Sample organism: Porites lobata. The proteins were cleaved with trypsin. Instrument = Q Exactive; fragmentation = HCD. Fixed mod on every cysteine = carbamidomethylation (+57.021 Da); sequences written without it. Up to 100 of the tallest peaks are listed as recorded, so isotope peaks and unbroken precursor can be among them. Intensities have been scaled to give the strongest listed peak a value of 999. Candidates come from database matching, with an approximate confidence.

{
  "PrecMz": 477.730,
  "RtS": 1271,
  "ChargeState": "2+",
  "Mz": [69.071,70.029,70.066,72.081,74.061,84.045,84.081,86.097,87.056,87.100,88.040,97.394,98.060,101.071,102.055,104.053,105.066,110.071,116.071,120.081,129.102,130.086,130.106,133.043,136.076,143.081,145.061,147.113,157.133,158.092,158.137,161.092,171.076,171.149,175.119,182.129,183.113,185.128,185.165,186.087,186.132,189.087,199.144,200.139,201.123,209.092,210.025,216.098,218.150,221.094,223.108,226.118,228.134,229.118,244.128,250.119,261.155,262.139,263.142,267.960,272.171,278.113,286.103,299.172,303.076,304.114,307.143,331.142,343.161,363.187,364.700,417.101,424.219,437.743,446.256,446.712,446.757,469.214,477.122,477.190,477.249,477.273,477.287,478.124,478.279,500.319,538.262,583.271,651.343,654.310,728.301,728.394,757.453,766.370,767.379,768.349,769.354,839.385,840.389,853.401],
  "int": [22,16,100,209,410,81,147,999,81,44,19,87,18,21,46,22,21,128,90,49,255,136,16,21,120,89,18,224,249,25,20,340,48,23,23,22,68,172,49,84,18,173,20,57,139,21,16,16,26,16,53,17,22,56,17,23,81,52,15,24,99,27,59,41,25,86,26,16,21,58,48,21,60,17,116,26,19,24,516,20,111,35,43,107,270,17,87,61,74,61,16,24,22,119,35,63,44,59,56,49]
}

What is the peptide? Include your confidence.
TSDINYNK (firm, 99%)

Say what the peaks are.
y1: 147.113
y2: 261.155
y3: 424.219
y4: 538.262
y5: 651.343
y6: 766.370
y7: 853.401
b2: 189.087
b3: 304.114
y1-H2O: 129.102
y1-NH3: 130.086
y2-NH3: 244.128
b2-H2O: 171.076
b3-H2O: 286.103
a1: 74.061
a2: 161.092
precursor-NH3(2+): 469.214
IN-CO internal: 200.139
DI-CO internal: 201.123
IN internal: 228.134
DI internal: 229.118
NY-CO internal: 250.119
NY internal: 278.113
DIN internal: 343.161
imm(K-NH3): 84.081
imm(L/I): 86.097
imm(N): 87.056
imm(D): 88.040
imm(Y): 136.076
imm(L/I) M+1: 87.100
y1-H2O M+1: 130.106
y6 M+1: 767.379

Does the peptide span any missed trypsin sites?
The peptide contains none.

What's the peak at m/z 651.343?
m/z 651.343 represents y5, namely the last 5 residues (INYNK), charge 1+.

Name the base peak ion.
At m/z 86.097 the ion is imm(L/I), which denotes the immonium ion of leucine or isoleucine.